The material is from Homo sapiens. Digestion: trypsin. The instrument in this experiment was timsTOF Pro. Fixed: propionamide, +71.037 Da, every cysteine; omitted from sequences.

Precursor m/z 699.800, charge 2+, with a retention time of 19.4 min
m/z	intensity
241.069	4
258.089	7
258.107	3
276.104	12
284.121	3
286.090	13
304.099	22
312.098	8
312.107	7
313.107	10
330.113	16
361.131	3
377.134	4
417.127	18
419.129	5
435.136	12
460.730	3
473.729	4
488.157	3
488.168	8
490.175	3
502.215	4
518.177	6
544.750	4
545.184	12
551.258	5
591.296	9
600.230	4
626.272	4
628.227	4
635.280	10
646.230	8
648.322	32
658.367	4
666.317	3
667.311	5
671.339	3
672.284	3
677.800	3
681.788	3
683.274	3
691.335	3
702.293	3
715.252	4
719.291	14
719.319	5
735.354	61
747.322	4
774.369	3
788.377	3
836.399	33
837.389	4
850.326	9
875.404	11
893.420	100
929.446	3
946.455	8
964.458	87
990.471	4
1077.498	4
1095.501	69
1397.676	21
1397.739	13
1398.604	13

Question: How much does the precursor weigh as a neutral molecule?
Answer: Neutral mass: 1397.585 Da; formula: (m/z − 1.00728) × 2.

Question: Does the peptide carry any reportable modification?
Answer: No.

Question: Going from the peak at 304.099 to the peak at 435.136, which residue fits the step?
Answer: A difference of 131.037 is observed; it matches methionine (M), residue mass 131.040.

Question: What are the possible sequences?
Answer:
#1 ECMAGTSGSEEVK - 99%

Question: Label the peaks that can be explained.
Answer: a2 (276.104); b2-H2O (286.090); b2 (304.099); int(CMA) (377.134); b3-H2O (417.127); b3 (435.136); y10-H2O²⁺ (473.729); b4-H2O (488.168); b5-H2O (545.184); y5 (591.296); y12-H2O²⁺ (626.272); y12²⁺ (635.280); b6-H2O (646.230); y6 (648.322); y7 (735.354); y8 (836.399); y9-H2O (875.404); y9 (893.420); y10-H2O (946.455); y10 (964.458); y11-H2O (1077.498); y11 (1095.501)

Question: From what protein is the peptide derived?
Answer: Kinectin (KTN1, Q86UP2), residues 1104 to 1116.

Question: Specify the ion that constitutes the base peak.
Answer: m/z 893.420 is y9: the last 9 residues (GTSGSEEVK), charge 1+.

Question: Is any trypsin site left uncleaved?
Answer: No.

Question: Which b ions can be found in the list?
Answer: b2 and b3.